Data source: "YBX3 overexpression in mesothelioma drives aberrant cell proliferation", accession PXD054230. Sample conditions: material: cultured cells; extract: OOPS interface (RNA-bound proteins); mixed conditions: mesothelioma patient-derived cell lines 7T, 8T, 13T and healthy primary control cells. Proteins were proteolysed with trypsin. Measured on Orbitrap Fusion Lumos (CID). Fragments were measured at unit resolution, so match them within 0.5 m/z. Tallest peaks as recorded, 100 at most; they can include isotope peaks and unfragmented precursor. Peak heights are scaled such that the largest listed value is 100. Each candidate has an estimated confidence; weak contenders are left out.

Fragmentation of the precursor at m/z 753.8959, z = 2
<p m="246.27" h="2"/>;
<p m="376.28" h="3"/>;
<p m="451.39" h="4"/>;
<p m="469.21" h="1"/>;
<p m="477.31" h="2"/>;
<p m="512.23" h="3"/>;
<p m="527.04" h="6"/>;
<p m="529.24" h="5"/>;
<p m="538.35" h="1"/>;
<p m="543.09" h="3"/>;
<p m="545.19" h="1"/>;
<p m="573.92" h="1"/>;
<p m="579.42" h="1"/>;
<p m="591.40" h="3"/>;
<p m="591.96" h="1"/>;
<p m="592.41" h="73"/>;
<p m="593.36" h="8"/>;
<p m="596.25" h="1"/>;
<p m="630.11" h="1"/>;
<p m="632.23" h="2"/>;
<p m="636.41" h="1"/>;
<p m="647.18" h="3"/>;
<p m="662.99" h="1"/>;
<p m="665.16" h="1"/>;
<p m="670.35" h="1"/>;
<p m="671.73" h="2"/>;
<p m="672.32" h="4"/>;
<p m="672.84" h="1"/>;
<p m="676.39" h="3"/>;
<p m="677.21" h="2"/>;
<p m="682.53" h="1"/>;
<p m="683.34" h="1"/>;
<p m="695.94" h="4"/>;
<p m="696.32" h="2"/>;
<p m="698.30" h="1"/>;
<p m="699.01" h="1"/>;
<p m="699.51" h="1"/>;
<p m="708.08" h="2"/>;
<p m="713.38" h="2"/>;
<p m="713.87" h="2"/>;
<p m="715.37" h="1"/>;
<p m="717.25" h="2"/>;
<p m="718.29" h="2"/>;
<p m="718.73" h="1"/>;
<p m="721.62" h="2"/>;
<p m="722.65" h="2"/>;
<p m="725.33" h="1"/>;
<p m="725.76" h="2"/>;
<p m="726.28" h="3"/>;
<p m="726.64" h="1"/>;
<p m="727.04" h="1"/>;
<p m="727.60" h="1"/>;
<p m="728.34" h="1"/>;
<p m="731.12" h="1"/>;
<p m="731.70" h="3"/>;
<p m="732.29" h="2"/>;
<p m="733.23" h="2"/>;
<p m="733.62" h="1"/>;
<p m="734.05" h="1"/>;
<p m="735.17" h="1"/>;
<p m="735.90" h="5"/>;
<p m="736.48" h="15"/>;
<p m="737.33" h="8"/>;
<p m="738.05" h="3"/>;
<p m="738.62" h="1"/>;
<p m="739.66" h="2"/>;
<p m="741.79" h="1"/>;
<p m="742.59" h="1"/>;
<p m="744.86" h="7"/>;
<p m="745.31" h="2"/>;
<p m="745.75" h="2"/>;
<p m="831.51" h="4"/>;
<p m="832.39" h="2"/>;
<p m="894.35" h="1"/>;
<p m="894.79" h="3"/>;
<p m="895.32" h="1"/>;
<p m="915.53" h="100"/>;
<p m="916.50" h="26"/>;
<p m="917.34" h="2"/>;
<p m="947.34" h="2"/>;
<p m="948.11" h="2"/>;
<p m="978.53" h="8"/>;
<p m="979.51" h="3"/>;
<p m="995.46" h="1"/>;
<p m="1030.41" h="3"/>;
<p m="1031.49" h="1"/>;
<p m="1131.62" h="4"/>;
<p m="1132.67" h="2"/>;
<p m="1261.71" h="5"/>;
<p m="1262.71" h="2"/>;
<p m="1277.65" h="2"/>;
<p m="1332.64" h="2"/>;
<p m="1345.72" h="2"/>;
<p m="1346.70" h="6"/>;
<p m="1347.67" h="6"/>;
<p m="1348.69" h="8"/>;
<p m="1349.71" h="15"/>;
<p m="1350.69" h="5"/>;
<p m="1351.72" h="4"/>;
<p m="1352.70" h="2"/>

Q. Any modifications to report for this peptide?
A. Yes, specifically a TMTpro tag on the N-terminus.

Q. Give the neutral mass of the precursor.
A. Applying (m/z − 1.00728) × 2 yields 1505.777 Da.

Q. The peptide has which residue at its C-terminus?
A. Arginine [R].

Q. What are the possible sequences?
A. [TMTpro]-ATDPAAFPGEAR
Certainty: 0.99

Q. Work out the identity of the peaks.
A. b1 (376.28), b2 (477.31), y5-NH3 (512.23), y5 (529.24), b3 (592.41), b3 M+1 (593.36), y6 (676.39), b6 (831.51), b6 M+1 (832.39), y9 (915.53), y9 M+1 (916.50), b7 (978.53), b7 M+1 (979.51), y11 (1131.62), b10 (1261.71), b10 M+1 (1262.71), b11 (1332.64)

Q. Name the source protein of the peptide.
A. Uncharacterized protein C1orf159 (C1orf159, Q96HA4), residues 365 to 376.